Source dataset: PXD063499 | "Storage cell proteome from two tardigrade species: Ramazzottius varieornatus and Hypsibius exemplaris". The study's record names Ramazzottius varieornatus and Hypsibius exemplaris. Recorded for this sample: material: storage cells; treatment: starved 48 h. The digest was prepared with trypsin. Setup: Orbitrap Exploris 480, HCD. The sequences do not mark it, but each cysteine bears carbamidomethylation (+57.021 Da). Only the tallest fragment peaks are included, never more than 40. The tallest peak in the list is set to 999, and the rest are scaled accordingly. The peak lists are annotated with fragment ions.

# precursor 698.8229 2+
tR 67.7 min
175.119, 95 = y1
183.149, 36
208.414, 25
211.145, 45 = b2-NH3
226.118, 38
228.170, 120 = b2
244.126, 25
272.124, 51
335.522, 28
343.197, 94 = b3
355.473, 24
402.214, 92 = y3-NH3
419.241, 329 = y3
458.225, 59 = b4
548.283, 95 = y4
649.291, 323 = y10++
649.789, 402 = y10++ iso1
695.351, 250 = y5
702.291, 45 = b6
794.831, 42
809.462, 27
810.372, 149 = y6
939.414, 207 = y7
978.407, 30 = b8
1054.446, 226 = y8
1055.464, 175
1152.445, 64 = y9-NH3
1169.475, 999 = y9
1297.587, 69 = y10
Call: VKDDEDFEPFR, probability 0.99
Mods: none; Chemical formula: C62H89N15O22; Calculated mass: 1395.6307 Da; Precursor mass error: +0.4 ppm; Matched intensity: 89%; From protein: Vitellogenin domain-containing protein (RvY_01091-1, A0A1D1UL60); Residues: 1338-1348; Stretches of unproven order: P9-F10